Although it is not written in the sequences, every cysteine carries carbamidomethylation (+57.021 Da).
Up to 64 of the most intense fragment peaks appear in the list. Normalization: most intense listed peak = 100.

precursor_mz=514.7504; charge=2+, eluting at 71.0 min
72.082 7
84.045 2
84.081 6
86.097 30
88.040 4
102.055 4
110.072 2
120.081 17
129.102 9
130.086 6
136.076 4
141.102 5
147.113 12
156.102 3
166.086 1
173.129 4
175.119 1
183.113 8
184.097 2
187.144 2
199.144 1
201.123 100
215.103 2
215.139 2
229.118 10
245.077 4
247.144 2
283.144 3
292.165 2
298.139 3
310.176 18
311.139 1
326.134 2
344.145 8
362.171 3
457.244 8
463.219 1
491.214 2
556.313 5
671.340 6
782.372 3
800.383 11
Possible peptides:
1. DLEDVFYK 0.99
Molecular formula: C48H69N9O16; Precursor mass error: +0.0 ppm; Residues the ladder does not order: D1-L2
Explained peaks:
72.08 → Imm-V
84.05 → Imm-E-H2O
84.08 → Imm-K-NH3
86.10 → Imm-L/I
88.04 → a1+
102.06 → Imm-E
120.08 → Imm-F
129.10 → y1-H2O+
130.09 → y1-NH3+
136.08 → Imm-Y
147.11 → y1+
201.12 → a2+
215.10 → internal DV
229.12 → b2+
245.08 → internal ED
247.14 → internal VF
283.14 → internal FY-CO
292.17 → y2-H2O+
310.18 → y2+
311.14 → internal FY
326.13 → internal EDV-H2O
344.15 → internal EDV
362.17 → internal DVF
457.24 → y3+
491.21 → internal EDVF
556.31 → y4+
671.34 → y5+
782.37 → y6-H2O+
800.38 → y6+

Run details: Peptides were produced with trypsin as the protease. The mass spectrometer used for acquisition was Q Exactive.